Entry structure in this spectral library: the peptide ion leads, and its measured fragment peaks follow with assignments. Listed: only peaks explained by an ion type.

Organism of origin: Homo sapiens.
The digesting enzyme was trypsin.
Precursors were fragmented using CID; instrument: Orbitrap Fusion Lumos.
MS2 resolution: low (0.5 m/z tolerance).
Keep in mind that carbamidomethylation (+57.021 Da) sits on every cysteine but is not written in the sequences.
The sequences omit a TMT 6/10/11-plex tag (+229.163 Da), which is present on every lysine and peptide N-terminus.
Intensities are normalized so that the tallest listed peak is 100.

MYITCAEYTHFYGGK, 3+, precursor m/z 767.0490
(376.25,5) (y1)
(433.33,8) (y2)
(469.33,14) (y6^2+)
(490.38,50) (y3)
(549.74,5) (b7^2+)
(601.40,10) (y8^2+)
(637.43,9) (b3)
(653.47,100) (y4)
(654.39,8) (y4 M+1)
(681.95,9) (b9^2+)
(738.46,7) (b4)
(741.44,26) (b10-H2O^2+)
(750.49,37) (b10^2+)
(800.51,68) (y5)
(801.64,11) (y5 M+1)
(815.04,5) (b11-H2O^2+)
(824.05,67) (b11^2+)
(898.53,8) (b5)
(905.59,41) (b12^2+)
(934.07,12) (b13^2+)
(937.59,19) (y6)
(969.42,7) (b6)
(970.12,12) (y14^2+)
(1038.65,7) (y7)
(1098.56,30) (b7)
(1099.49,5) (b7 M+1)
(1261.60,16) (b8)
(1344.67,14) (b9-H2O)
(1362.67,33) (b9)
(1363.60,6) (b9 M+1)
ID confidence: 99%

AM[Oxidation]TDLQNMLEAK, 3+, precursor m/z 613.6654
(345.37,2) (y4^2+)
(376.28,30) (y1)
(377.29,8) (y1 M+1)
(447.32,33) (y2)
(448.36,10) (y2 M+1)
(510.56,30) (b7^2+)
(558.43,4) (y3-H2O)
(575.73,30) (b8^2+)
(576.36,100) (y3)
(577.39,20) (y3 M+1)
(632.73,44) (b9^2+)
(689.45,16) (y4)
(690.45,8) (y4 M+1)
(696.78,11) (b10^2+ or y10^2+)
(905.44,4) (b6)
(1019.61,3) (b7)
ID confidence: 98%

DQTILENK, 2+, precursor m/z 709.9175
(345.19,42) (b1)
(376.30,21) (y1)
(445.26,8) (a2)
(473.24,31) (b2)
(490.34,58) (y2)
(546.35,9) (a3)
(574.34,37) (b3)
(619.40,49) (y3)
(659.39,17) (a4)
(687.37,60) (b4)
(701.18,100) (p-H2O^2+)
(732.46,65) (y4)
(800.53,40) (b5)
(845.55,37) (y5)
(929.53,66) (b6)
(946.59,37) (y6)
(1043.58,17) (b7)
(1044.57,12) (b7 M+1)
(1056.53,7) (y7-H2O)
(1057.64,10) (y7-NH3)
(1074.69,42) (y7)
ID confidence: 99%

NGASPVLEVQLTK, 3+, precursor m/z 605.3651
(376.27,62) (y1)
(377.26,8) (y1 M+1)
(434.76,9) (b7^2+)
(477.35,65) (y2)
(478.33,8) (y2 M+1)
(499.37,39) (b8^2+)
(542.27,10) (b4-NH3)
(548.89,64) (b9^2+)
(572.37,14) (y3-H2O)
(590.43,22) (y3)
(669.49,100) (b11^2+)
(700.51,9) (y4-H2O)
(711.10,8) (b12-H2O^2+)
(718.46,19) (y4)
(720.01,80) (b12^2+)
(755.36,8) (b6)
(997.56,17) (b8)
ID confidence: 99%

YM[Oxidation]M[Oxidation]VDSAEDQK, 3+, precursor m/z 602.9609
(310.23,14) (y3^2+)
(374.82,16) (y4^2+)
(376.31,87) (y1)
(410.29,13) (y5^2+)
(451.23,48) (b5^2+)
(453.73,12) (y6^2+)
(485.74,20) (b6-H2O^2+)
(487.32,20) (y2-NH3)
(494.75,38) (b6^2+)
(504.32,55) (y2)
(505.15,10) (y2 M+1)
(512.30,16) (a2)
(521.29,100) (b7-H2O^2+)
(530.30,54) (b7^2+)
(585.87,49) (b8-H2O^2+)
(594.75,25) (b8^2+)
(619.37,82) (y3)
(620.36,10) (y3 M+1)
(643.32,13) (b9-H2O^2+)
(652.17,22) (b9^2+)
(716.37,21) (b10^2+)
(730.42,13) (y4-H2O)
(748.45,30) (y4)
(786.41,26) (b4)
(901.46,35) (b5)
(988.45,26) (b6)
(1059.42,29) (b7)
ID confidence: 99%